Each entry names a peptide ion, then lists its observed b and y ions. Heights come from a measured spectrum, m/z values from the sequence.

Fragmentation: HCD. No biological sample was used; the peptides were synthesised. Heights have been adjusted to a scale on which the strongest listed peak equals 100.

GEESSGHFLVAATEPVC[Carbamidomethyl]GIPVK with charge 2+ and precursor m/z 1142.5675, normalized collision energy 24
147.113 9 y(1)+
343.234 100 y(3)+
456.318 4 y(4)+
513.340 9 y(5)+
673.370 9 y(6)+
684.258 30 b(7)+
831.327 47 b(8)+
869.491 49 y(8)+
897.982 8 y(17)++
941.498 5 y(18)++
944.411 49 b(9)+
971.454 7 b(19)++
985.014 11 y(19)++
998.534 14 y(9)+
1043.479 80 b(10)+
1049.536 9 y(20)++
1069.515 8 b(21)++
1099.582 29 y(10)+
1114.516 38 b(11)+
1170.619 34 y(11)+
1185.553 27 b(12)+
1241.656 80 y(12)+
1286.601 8 b(13)+
1340.724 31 y(13)+
1415.644 28 b(14)+
1453.808 31 y(14)+
1600.877 17 y(15)+
1611.765 8 b(16)+
1771.796 3 b(17)+
1794.957 3 y(17)+
1828.817 3 b(18)+
1941.901 28 b(19)+

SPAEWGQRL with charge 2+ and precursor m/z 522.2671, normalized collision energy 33
132.102 2 y(1)+
185.092 49 b(2)+
256.129 37 b(3)+
288.203 6 y(2)+
330.185 2 y(5)++
385.172 23 b(4)+
394.706 1 y(6)++
416.262 5 y(3)+
430.225 1 y(7)++
456.720 3 b(8)++
473.283 63 y(4)+
478.751 41 y(8)++
571.251 3 b(5)+
628.273 1 b(6)+
659.362 100 y(5)+
756.331 1 b(7)+
788.405 61 y(6)+
859.442 77 y(7)+
956.495 4 y(8)+

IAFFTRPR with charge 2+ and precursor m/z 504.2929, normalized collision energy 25
175.119 14 y(1)+
185.128 45 b(2)+
272.172 34 y(2)+
332.197 20 b(3)+
338.698 9 y(5)++
412.232 100 y(6)++
428.273 5 y(3)+
447.751 56 y(7)++
529.320 16 y(4)+
676.389 25 y(5)+
736.414 25 b(6)+
823.457 40 y(6)+
833.467 7 b(7)+
894.494 21 y(7)+

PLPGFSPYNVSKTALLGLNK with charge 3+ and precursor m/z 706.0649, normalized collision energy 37
147.113 26 y(1)+
211.144 79 b(2)+
216.134 17 y(4)++
261.156 100 y(2)+
308.197 1 b(3)+
329.218 2 y(6)++
365.218 2 b(4)+
374.240 19 y(3)+
431.261 86 y(4)+
479.308 2 y(9)++
512.287 4 b(5)+
522.824 2 y(10)++
544.345 49 y(5)+
572.358 2 y(11)++
599.319 3 b(6)+
629.380 10 y(12)++
657.429 30 y(6)+
710.912 8 y(13)++
728.466 28 y(7)+
759.438 44 y(14)++
802.954 19 y(15)++
829.514 51 y(8)+
859.435 5 b(8)+
876.488 4 y(16)++
904.999 13 y(17)++
928.519 1 b(18)++
953.525 14 y(18)++
957.609 23 y(9)+
973.478 1 b(9)+
1044.641 55 y(10)+
1143.710 19 y(11)+
1257.753 20 y(12)+
1420.816 8 y(13)+
1517.869 18 y(14)+
1604.901 3 y(15)+

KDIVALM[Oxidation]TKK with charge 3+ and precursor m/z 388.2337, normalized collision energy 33
147.113 55 y(1)+
188.631 2 y(3)++
244.129 61 b(2)+
262.149 9 y(4)++
275.208 54 y(2)+
318.691 16 y(5)++
354.210 8 y(6)++
357.213 92 b(3)+
376.255 63 y(3)+
403.744 11 y(7)++
456.282 73 b(4)+
460.286 23 y(8)++
517.799 4 y(9)++
523.291 100 y(4)+
527.319 85 b(5)+
636.375 49 y(5)+
640.403 21 b(6)+
707.412 79 y(6)+
806.480 39 y(7)+

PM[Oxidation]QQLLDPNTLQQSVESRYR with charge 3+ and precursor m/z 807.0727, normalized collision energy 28
175.119 2 y(1)+
245.095 23 b(2)+
291.161 2 y(4)++
373.154 8 b(3)+
448.733 1 y(7)++
501.213 7 b(4)+
512.762 1 y(8)++
576.791 1 y(9)++
581.315 2 y(4)+
614.297 5 b(5)+
633.333 1 y(10)++
710.358 1 y(5)+
727.381 3 b(6)+
789.405 100 y(13)++
842.408 6 b(7)+
846.919 16 y(14)++
903.461 21 y(15)++
960.003 14 y(16)++
1024.032 10 y(17)++
1024.517 12 y(8)+
1088.061 15 y(18)++
1161.579 1 y(19)++

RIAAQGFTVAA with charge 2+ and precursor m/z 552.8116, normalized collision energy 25
161.092 59 y(2)+
260.160 9 y(3)+
270.192 1 b(2)+
299.177 2 b(6)++
341.230 3 b(3)+
361.208 5 y(4)+
372.711 9 b(7)++
412.267 4 b(4)+
423.235 59 b(8)++
472.769 33 b(9)++
508.288 29 b(10)++
540.325 16 b(5)+
597.347 10 b(6)+
744.415 32 b(7)+
845.463 89 b(8)+
944.531 100 b(9)+
1015.568 3 b(10)+

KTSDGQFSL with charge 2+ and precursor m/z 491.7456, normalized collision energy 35
132.102 82 y(1)+
219.134 100 y(2)+
230.150 6 b(2)+
309.148 6 b(6)++
317.182 3 b(3)+
366.202 5 y(3)+
382.682 3 b(7)++
426.198 4 b(8)++
432.209 18 b(4)+
489.230 10 b(5)+
617.289 85 b(6)+
764.357 49 b(7)+
851.389 17 b(8)+

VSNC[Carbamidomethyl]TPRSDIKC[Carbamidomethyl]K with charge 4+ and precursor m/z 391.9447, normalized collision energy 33
147.113 14 y(1)+
187.108 10 b(2)+
218.123 2 y(3)++
274.665 51 y(4)++
307.143 100 y(2)+
335.183 2 y(8)+++
422.209 2 y(10)+++
435.238 36 y(3)+
453.745 4 y(7)++
502.271 94 y(8)++
548.323 18 y(4)+
552.795 41 y(9)++
632.810 64 y(10)++
689.832 14 y(11)++
750.381 4 y(6)+
1003.535 5 y(8)+

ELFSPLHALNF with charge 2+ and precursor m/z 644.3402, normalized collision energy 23
166.086 46 y(1)+
243.134 74 b(2)+
280.129 79 y(2)+
390.202 24 b(3)+
393.213 4 y(3)+
406.227 15 y(7)++
448.237 1 b(8)++
449.743 9 y(8)++
464.250 3 y(4)+
477.234 18 b(4)+
504.779 4 b(9)++
523.277 45 y(9)++
561.801 35 b(10)++
574.287 1 b(5)+
579.819 5 y(10)++
601.309 10 y(5)+
687.371 3 b(6)+
714.393 3 y(6)+
811.446 100 y(7)+
824.430 3 b(7)+
895.467 7 b(8)+
898.478 89 y(8)+
1008.551 62 b(9)+
1045.547 91 y(9)+
1122.594 19 b(10)+
1158.631 1 y(10)+

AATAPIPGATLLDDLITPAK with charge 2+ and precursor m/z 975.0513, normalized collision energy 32
143.081 10 b(2)+
147.113 8 y(1)+
244.129 38 b(3)+
315.166 16 b(4)+
315.203 22 y(3)+
412.219 18 b(5)+
416.250 16 y(4)+
642.419 13 y(6)+
712.903 54 y(14)++
985.556 13 y(9)+
1199.688 11 y(11)+
1424.800 100 y(14)+
1634.936 22 y(16)+